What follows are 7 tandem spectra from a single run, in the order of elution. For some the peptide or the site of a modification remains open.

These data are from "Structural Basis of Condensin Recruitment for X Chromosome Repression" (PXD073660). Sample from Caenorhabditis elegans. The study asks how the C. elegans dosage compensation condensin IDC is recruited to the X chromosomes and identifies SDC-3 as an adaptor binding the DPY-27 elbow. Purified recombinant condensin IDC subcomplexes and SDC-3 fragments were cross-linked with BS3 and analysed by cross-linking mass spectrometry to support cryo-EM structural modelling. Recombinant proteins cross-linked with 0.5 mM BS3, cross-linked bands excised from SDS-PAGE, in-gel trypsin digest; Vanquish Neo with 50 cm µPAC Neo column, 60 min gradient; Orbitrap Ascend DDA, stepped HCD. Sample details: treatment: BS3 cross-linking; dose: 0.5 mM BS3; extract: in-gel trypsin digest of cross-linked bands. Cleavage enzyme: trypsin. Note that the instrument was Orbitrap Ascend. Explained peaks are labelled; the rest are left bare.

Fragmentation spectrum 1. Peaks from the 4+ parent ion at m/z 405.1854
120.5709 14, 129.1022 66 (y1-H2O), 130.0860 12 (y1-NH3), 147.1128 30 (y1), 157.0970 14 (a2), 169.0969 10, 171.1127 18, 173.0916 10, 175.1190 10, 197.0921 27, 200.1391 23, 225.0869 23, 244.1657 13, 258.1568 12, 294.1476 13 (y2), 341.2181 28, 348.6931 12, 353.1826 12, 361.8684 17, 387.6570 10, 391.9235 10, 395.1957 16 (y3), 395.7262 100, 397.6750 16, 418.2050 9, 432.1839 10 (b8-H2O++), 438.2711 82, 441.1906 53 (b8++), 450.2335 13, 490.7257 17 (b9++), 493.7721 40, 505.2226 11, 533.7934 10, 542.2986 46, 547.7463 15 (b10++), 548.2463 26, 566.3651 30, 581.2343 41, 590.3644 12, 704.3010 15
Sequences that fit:
#1 SPN(deam)KSNHDVNETM(ox)K, tentative, 45%
#2 SPNKSN(deam)HDVNETM(ox)K, tentative, 40%
Same sequence; the site is what is uncertain.
From protein: Condensin complex subunit dpy-26 (dpy-26, G5EGE9); Precursor neutral mass: 1616.712 Da

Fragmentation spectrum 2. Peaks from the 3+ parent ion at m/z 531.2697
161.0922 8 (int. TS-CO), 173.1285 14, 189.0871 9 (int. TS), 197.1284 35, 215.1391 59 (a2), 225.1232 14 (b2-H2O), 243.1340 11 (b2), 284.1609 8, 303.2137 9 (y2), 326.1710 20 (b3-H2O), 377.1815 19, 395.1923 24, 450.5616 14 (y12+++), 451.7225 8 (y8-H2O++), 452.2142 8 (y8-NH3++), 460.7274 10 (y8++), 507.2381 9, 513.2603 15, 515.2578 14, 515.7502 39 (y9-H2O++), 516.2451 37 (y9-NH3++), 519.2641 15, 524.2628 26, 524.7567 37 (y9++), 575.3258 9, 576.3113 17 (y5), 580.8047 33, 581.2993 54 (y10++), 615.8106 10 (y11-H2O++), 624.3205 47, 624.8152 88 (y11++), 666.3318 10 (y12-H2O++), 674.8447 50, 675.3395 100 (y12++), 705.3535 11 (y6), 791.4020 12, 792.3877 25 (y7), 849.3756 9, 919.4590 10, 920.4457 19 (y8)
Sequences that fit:
#1 ELTSLQQSEASN(deam)RK, good, 95%
Modifications: deamidation on N12; Intensity explained: 64%; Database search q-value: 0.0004; From protein: Mitotic chromosome and X-chromosome-associated protein mix-1 (mix-1, Q09591); Precursor neutral mass: 1590.787 Da

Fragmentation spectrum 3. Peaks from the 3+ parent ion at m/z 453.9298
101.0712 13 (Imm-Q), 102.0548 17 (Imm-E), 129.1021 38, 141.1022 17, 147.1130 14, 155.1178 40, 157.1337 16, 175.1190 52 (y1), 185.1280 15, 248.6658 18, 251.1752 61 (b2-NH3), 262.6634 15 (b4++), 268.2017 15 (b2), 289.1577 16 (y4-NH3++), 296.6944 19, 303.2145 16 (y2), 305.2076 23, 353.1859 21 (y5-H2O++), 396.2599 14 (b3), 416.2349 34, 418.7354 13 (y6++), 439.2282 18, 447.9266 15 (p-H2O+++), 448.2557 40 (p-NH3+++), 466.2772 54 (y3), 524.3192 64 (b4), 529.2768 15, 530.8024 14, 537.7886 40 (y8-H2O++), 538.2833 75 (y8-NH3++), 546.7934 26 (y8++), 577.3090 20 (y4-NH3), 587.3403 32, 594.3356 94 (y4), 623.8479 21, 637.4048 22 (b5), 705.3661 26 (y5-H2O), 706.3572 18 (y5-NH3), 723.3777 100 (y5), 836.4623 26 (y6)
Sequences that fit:
#1 (+26)-IKQQIEQYKR, good, 90%
Modifications: an acetaldehyde adduct on the N-terminus; Intensity explained: 72%; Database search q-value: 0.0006; From protein: Chromosome condensation protein dpy-27 (dpy-27, P48996); Precursor neutral mass: 1358.768 Da

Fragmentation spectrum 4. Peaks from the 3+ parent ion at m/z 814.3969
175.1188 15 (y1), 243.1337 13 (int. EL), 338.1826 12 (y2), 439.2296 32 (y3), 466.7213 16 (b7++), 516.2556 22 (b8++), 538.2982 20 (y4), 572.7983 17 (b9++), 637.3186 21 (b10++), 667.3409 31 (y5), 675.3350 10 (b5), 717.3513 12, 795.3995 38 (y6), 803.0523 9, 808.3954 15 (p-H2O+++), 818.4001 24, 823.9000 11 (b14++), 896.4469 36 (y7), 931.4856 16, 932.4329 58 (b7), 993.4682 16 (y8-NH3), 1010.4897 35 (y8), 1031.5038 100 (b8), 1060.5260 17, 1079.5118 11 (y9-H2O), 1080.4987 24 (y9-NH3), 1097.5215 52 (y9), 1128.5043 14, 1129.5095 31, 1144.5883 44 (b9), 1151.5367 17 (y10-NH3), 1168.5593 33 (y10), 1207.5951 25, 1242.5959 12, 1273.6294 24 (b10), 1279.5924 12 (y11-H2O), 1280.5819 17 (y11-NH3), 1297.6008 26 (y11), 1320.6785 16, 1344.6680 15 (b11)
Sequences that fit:
#1 (+26)-KYELDQEVIEASNTQEVTYR, fair, 65%
Precursor neutral mass: 2440.169 Da

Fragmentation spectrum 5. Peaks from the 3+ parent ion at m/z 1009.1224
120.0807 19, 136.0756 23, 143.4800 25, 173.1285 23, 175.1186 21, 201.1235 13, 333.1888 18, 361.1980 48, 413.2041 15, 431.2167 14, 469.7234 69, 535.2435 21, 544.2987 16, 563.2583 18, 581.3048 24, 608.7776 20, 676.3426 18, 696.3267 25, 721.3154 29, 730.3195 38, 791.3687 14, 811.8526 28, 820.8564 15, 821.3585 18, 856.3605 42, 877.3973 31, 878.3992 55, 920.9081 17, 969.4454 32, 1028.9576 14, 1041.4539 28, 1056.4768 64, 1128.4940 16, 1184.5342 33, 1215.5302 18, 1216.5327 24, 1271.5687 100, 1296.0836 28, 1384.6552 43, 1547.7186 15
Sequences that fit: none found
Precursor neutral mass: 3024.345 Da

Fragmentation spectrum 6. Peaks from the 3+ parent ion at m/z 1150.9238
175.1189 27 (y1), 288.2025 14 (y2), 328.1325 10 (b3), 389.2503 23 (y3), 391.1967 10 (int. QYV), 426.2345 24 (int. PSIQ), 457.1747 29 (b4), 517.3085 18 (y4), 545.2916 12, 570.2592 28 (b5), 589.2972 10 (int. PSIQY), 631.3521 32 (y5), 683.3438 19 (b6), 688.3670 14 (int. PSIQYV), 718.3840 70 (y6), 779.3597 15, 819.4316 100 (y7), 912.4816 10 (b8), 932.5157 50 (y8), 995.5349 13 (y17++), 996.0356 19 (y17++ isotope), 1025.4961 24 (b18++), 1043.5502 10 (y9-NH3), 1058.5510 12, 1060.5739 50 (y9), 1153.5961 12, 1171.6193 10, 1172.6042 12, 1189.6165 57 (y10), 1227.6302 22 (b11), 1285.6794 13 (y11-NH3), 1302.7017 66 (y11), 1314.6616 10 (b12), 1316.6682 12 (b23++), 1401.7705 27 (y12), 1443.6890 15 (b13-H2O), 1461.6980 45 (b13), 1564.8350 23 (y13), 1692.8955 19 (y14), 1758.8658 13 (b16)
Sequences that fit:
#1 C(pyrocam)LAEILKTDSLSM(ox)PSIQYVLEQLTSNQTLR, fair, 70%
Precursor neutral mass: 3449.750 Da

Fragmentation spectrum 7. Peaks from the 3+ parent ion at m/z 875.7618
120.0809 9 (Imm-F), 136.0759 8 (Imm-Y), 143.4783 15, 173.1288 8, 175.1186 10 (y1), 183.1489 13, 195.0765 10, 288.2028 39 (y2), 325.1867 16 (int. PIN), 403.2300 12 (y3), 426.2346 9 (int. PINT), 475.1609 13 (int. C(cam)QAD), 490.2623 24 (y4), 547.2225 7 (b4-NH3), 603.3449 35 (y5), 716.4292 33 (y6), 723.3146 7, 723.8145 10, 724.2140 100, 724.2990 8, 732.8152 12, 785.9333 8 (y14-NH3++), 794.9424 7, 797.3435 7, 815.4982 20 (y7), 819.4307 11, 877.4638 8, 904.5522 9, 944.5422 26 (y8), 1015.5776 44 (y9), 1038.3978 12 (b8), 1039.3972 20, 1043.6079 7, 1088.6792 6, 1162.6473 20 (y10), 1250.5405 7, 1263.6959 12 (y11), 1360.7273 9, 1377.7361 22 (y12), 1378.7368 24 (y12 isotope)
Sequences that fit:
#1 (+26)-QM(ox)YVC(cam)QADPINTFAEVLISDLR, fair, 80%
Precursor neutral mass: 2624.264 Da